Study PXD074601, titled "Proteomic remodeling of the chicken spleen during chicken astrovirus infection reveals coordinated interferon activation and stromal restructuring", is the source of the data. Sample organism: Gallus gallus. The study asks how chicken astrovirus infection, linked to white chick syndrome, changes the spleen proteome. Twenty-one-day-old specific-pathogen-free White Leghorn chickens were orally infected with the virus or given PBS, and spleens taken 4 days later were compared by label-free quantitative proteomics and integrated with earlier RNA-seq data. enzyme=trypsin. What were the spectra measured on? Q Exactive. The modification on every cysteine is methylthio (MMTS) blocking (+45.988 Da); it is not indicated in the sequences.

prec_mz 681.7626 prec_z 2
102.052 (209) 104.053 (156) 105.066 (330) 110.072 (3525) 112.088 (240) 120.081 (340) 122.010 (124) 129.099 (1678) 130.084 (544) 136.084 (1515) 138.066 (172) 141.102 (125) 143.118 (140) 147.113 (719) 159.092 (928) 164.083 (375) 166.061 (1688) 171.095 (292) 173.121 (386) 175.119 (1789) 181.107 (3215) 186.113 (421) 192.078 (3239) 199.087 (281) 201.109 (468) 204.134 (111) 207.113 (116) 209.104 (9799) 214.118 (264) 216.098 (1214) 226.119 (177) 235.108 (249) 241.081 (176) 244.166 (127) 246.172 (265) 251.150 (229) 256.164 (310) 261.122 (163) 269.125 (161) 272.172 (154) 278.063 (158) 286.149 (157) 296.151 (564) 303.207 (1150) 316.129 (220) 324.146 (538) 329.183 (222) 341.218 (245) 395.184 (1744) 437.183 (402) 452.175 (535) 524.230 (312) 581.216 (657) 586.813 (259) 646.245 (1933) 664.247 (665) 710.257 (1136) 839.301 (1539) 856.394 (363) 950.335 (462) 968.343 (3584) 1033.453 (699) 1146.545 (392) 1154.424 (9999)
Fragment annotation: 175.119 (y1), 452.175 (y3), 581.216 (y4), 710.257 (y5), 839.301 (y6), 968.343 (y7), 1154.424 (y8), 646.245 (y9++), 209.104 (b2), 395.184 (b3), 524.230 (b4), 286.149 (y2-NH3), 950.335 (y7-H2O), 181.107 (a2), 278.063 (int. CQ), 296.151 (int. HW-CO), 316.129 (int. WE), 324.146 (int. HW), 110.072 (immonium H), 112.088 (immonium R-NH3), 159.092 (immonium W)
Top candidate: AHWEEEECQR
Match probability: 99%
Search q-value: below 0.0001; Organism: Gallus gallus; Precursor neutral mass: 1361.511 Da; Residues the ladder does not order: C8-Q9